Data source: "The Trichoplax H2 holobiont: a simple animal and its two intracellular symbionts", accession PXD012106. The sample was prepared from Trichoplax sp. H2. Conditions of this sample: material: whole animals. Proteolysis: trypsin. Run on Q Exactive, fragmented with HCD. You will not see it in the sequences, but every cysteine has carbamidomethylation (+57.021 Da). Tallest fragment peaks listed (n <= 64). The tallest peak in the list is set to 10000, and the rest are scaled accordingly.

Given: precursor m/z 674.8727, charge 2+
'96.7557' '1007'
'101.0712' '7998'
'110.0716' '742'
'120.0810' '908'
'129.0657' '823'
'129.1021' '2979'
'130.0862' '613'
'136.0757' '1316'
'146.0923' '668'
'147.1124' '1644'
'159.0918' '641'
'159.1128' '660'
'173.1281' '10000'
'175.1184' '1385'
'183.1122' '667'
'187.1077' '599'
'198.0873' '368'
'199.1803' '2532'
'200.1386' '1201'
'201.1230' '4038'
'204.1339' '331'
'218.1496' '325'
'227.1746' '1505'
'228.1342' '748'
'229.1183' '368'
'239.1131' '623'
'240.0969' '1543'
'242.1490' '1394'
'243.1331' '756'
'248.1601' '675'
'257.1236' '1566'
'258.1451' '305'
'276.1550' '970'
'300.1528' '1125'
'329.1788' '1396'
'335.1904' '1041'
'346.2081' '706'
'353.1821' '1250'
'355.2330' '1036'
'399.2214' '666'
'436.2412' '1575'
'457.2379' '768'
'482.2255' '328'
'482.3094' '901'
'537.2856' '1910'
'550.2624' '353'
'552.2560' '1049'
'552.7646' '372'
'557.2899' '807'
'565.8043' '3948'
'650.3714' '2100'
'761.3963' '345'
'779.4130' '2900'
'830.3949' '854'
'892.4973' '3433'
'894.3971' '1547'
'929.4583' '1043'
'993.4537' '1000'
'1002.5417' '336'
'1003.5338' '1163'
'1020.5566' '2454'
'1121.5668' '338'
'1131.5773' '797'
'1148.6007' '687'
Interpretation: SLQQLELTTSTK
Confidence: confident, 99%
Could also be: none found
Modifications: none
Chemical formula: C57H101N15O22
Mass error: +4.7 ppm
Backbone bonds with an ion: 10 of 11
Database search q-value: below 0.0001
Protein match: K Homology domain-containing protein (TRIADDRAFT_26766, B3S083)
Residues: 149-160
Neutral mass: 1347.731 Da
Order not shown by the fragments: S1-L2
Peak annotations:
147.1124 → y1
248.1601 → y2
335.1904 → y3
436.2412 → y4
537.2856 → y5
650.3714 → y6
779.4130 → y7
892.4973 → y8
1020.5566 → y9
201.1230 → b2
329.1788 → b3
457.2379 → b4
129.1021 → y1-H2O
130.0862 → y1-NH3
761.3963 → y7-H2O
1002.5417 → y9-H2O
1003.5338 → y9-NH3
1131.5773 → y10-NH3
565.8043 → y10-H2O 2+
183.1122 → b2-H2O
173.1281 → a2
242.1490 → int(LQ)
243.1331 → int(LE)
257.1236 → int(QQ)
101.0712 → immonium Q